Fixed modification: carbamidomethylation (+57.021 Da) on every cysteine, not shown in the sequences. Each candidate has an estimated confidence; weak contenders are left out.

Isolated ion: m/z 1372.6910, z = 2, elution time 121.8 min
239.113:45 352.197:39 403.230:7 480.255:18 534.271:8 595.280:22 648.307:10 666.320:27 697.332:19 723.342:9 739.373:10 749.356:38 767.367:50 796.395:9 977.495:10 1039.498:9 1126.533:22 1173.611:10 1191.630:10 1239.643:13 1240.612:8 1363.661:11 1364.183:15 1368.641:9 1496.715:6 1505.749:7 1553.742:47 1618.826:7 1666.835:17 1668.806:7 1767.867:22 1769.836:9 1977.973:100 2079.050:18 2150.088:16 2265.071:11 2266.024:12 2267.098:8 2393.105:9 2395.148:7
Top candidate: THLQDATPLTLGQEISGWVYMLDR
Conf.: very high
Alternative assignments: n/a
Mods: none; Formula: C122H190N32O38S; Error: +1.3 ppm; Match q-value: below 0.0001; Organism: Bacillus atrophaeus; Order taken from the database: T1-H2, P8-L9, G17-W18, L22-R24
What each peak is:
| m/z | ion |
|---|---|
| 1977.97 | y17 |
| 767.37 | b7 |
| 1553.74 | y13 |
| 239.11 | b2 |
| 352.20 | b3 |
| 749.36 | b7-H2O |
| 666.32 | b6 |
| 1126.53 | y9 |
| 595.28 | b5 |
| 1767.87 | y15 |
| 697.33 | y5 |
| 2079.05 | y18 |
| 480.26 | b4 |
| 1666.84 | y14 |
| 2150.09 | y19 |
| 1364.18 | parent-NH3 2+ |
| 1363.66 | parent-H2O 2+ |
| 977.50 | b9 |
| 739.37 | a7 |
| 1173.61 | b11-H2O |
| 1191.63 | b11 |
| 648.31 | b6-H2O |
| 1368.64 | y11 |
| 1039.50 | y8 |
| 796.40 | y6 |
| 534.27 | y4 |
| 1618.83 | b15 |
| 403.23 | y3 |
| 1505.75 | b14 |
| 1496.72 | y12 |

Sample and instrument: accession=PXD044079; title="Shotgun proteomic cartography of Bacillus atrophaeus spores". Organism: Bacillus atrophaeus ATCC 9372. Sample conditions: strain: ATCC 9372; material: spores; extract: SDS-PAGE single band, trypsin digest. Protein digestion was performed with trypsin. What were the spectra measured on? Q Exactive HF.